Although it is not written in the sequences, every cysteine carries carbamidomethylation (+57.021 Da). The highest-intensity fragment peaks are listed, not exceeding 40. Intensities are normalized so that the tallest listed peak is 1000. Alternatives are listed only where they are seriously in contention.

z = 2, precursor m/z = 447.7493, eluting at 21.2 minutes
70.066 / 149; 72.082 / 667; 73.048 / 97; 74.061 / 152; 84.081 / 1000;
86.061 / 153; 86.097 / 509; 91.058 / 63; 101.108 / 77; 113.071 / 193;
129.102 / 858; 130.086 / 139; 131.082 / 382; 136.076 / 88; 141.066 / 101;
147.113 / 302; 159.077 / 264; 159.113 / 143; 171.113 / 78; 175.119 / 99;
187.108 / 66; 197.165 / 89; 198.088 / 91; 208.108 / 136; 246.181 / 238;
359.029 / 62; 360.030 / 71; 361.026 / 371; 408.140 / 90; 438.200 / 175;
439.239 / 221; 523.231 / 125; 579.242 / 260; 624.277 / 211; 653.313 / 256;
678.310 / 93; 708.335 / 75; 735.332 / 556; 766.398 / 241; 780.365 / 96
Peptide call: KLYDEVK
Estimated probability: 99%
Mods: none; Chemical formula: C41H67N9O13; Share of listed intensity explained: 52%; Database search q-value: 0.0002
Fragment assignments: 72.08 [imm V], 84.08 [imm K-NH3], 86.10 [imm L/I], 101.11 [a1], 129.10 [y1-H2O], 130.09 [y1-NH3], 136.08 [imm Y], 147.11 [y1], 246.18 [y2], 408.14 [internal YDE], 439.24 [precursor-NH3(2+)], 653.31 [y5], 766.40 [y6]

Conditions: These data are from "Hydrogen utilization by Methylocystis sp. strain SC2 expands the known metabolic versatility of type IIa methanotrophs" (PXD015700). This sample is of Methylocystis hydrogenophila origin. The sample: strain: SC2; material: cells. The digesting enzyme was trypsin. MS/MS acquired on Q Exactive.